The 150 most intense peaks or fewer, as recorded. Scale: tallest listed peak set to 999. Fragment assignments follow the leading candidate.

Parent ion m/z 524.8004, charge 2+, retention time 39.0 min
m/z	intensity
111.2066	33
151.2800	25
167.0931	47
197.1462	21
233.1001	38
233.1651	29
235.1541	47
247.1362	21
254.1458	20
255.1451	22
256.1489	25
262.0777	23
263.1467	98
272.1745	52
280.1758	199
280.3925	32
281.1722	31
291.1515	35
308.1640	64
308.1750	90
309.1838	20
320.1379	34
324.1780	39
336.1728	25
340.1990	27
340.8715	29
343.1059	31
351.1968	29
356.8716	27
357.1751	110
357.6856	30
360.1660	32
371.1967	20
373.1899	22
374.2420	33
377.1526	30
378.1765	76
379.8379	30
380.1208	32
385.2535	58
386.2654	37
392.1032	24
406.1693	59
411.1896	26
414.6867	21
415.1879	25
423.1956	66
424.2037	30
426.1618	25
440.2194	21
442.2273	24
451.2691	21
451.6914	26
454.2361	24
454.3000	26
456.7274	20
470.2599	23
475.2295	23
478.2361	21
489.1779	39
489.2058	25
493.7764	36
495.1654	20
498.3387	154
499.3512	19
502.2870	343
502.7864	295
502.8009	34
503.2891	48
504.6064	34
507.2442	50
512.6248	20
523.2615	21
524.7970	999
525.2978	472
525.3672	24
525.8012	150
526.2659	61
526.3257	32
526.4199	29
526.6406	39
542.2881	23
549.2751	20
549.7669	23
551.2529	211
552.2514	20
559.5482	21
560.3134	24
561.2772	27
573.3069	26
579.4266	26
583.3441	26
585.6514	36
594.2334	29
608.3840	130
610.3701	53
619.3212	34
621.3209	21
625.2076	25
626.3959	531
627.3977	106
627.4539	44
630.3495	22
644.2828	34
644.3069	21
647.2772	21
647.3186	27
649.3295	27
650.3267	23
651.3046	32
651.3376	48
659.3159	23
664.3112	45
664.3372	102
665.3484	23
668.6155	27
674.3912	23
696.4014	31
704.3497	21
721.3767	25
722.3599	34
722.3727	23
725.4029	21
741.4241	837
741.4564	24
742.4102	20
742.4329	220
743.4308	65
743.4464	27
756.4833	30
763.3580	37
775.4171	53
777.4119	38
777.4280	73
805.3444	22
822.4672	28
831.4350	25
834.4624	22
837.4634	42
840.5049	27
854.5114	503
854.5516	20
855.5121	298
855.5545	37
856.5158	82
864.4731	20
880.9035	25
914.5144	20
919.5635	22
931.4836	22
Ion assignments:
272.1745 y2+ +PR
385.2535 y3+ +I
498.3387 y4+ +I
626.3959 y5+ +Q
741.4241 y6+ +D
854.5114 y7+ +L
308.1750 b2+ +(cam)-HL
423.1956 b3+ +D
551.2529 b4+ +Q
664.3372 b5+ +I
777.4280 b6+ +I
255.1451 y2-NH3+
647.3186 b5-NH3+
167.0931 a1+
280.1758 a2+
523.2615 a4+
524.7970 prec++
357.1751 internal-LDQ
470.2599 internal-LDQI
525.2978 prec++ isotope
525.8012 prec++ 2nd isotope
552.2514 b4+ isotope
627.3977 y5+ isotope
742.4329 y6+ isotope
743.4308 y6+ 2nd isotope
855.5121 y7+ isotope
856.5158 y7+ 2nd isotope
Likeliest peptide: (cam)-HLDQIIPR, probability 75%; H(cam)LDQIIPR, probability 15%
Positional isomers that this scan does not fully resolve.
From protein: Stalled ribosome sensor GCN1 (GCN1, Q92616) | Protein positions: 705-712

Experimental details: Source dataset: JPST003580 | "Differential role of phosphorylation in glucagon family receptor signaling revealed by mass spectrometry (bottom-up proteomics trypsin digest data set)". The sample originates from Homo sapiens. Sample conditions: strain: FreeStyle 293-F; material: cells; treatment: biotinylated GCGR agonist; dose: 1 µM; time: 10 min. Protease: trypsin.